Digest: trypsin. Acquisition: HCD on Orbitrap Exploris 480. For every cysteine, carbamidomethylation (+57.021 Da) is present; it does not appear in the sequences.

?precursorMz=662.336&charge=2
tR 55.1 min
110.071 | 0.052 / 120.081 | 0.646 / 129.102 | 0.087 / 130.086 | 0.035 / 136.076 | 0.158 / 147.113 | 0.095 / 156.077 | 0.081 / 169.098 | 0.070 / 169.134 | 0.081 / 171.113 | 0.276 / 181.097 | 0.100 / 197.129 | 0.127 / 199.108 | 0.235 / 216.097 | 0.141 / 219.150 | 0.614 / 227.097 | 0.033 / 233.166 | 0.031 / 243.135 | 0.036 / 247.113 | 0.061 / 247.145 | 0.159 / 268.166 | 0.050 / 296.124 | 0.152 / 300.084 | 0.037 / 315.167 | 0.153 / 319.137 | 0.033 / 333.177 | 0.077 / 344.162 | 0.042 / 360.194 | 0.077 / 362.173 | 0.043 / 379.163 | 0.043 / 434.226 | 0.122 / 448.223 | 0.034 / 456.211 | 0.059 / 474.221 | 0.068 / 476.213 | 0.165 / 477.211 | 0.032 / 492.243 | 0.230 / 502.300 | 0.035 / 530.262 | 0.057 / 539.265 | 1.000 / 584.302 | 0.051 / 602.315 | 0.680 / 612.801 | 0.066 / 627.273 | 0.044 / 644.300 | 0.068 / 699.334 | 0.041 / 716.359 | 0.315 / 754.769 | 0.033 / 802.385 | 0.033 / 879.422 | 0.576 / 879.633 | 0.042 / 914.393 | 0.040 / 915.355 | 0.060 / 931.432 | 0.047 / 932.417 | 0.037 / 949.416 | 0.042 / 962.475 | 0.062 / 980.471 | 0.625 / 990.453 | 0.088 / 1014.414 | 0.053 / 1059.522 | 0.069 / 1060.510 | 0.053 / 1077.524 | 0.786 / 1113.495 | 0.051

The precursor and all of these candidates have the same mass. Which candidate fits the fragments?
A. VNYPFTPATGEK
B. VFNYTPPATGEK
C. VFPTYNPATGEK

Candidate C: VFPTYNPATGEK.

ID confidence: firm, 99%
Ions assigned: {"y1": 147.113, "y3": 333.177, "y4": 434.226, "y6": 602.315, "y7": 716.359, "y8": 879.422, "y9": 980.471, "y10": 1077.524, "y10^2+": 539.265, "y11^2+": 612.801, "b2": 247.145, "y1-H2O": 129.102, "y1-NH3": 130.086, "y3-H2O": 315.167, "y6-H2O": 584.302, "y7-NH3": 699.334, "y10-H2O": 1059.522, "y10-H2O^2+": 530.262, "b7-NH3": 802.385, "a2": 219.150, "int. PA": 169.098, "int. PT-CO": 171.113, "int. PT-H2O": 181.097, "int. PT": 199.108, "int. PTY-H2O": 344.162, "int. PTY": 362.173, "int. TYN": 379.163, "int. PATGE": 456.211, "int. PTYN": 476.213, "imm F": 120.081, "imm Y": 136.076}